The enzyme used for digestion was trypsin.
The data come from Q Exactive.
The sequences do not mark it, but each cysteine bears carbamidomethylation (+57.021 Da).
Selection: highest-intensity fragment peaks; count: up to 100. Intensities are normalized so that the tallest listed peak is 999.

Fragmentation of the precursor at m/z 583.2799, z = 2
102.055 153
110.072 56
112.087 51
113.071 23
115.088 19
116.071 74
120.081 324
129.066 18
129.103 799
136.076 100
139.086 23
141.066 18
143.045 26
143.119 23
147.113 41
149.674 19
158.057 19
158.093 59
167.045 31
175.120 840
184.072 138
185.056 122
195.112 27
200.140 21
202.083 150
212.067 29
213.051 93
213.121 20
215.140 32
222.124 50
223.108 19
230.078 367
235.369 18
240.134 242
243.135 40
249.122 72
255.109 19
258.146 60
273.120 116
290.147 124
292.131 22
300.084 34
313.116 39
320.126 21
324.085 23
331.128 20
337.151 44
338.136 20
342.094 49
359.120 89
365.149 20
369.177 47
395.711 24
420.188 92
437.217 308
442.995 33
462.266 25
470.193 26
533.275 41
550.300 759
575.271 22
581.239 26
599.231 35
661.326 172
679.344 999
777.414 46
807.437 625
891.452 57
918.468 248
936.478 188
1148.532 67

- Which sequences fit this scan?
  NDEKELFDR 0.99

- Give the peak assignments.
  175.120 y1, 290.147 y2, 437.217 y3, 550.300 y4, 679.344 y5, 807.437 y6, 936.478 y7, 230.078 b2, 359.120 b3, 158.093 y1-17, 273.120 y2-17, 420.188 y3-17, 533.275 y4-17, 661.326 y5-18, 395.711 y6-17^2, 918.468 y7-18, 212.067 b2-18, 213.051 b2-17, 342.094 b3-17, 470.193 b4-17, 599.231 b5-17, 202.083 a2, 331.128 a3, 215.140 internal EL-28, 240.134 internal EK-18, 243.135 internal EL, 258.146 internal EK, 102.055 immonium E, 112.087 immonium R-17, 120.081 immonium F

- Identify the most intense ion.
  The ion y5 gives the peak at m/z 679.344; it corresponds to the last 5 residues (ELFDR), charge 1+.